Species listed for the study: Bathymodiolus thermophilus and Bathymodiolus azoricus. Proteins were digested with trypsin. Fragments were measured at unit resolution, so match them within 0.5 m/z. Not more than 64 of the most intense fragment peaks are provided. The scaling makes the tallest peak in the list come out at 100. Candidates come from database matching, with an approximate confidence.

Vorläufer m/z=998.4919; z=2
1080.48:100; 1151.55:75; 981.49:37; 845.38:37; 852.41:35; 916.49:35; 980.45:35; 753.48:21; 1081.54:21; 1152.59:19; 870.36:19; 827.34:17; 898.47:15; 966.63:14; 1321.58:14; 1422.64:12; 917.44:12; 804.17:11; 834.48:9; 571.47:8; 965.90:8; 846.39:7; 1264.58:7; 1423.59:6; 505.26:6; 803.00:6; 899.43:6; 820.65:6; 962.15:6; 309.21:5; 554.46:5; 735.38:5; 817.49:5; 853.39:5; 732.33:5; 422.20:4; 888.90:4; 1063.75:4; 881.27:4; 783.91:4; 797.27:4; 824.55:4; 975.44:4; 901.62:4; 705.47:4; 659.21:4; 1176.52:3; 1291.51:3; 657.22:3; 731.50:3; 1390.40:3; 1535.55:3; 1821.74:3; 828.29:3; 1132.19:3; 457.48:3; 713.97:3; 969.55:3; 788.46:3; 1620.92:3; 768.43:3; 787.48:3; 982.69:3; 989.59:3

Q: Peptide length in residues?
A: 19 residues in total.

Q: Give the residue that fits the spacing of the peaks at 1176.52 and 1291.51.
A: The spacing comes out at 114.99. That corresponds to aspartate (D), residue mass 115.03.

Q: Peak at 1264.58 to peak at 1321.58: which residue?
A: The spacing comes out at 57.00. That corresponds to glycine (G), residue mass 57.02.

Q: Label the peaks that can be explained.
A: 657.22 b6-H2O, 705.47 y7, 732.33 b7, 768.43 y15²⁺, 817.49 a8, 827.34 b8-H2O, 828.29 b8-H2O+i, 845.38 b8, 846.39 b8+i, 898.47 b9-H2O or y17²⁺, 916.49 b9, 917.44 b9+i, 989.59 prec-H2O²⁺, 1080.48 y10, 1081.54 y10+i, 1151.55 y11, 1152.59 y11+i, 1176.52 b11, 1264.58 y12, 1291.51 b12, 1321.58 y13, 1422.64 y14, 1423.59 y14+i, 1620.92 b16, 1821.74 b18

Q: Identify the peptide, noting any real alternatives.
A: AEFLLTGIAPYDSGANSNR, very strong, 99%

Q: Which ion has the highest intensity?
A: m/z 1080.48 represents y10, namely the last 10 residues (PYDSGANSNR), charge 1+.

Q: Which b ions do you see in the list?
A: b7, b8, b9, b11, b12, b16 and b18.

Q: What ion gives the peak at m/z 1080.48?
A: Ion: y10. m/z: 1080.48. Corresponds to the last 10 residues (PYDSGANSNR), charge 1+.

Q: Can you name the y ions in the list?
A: y7, y10, y11, y12, y13, y14 and y15.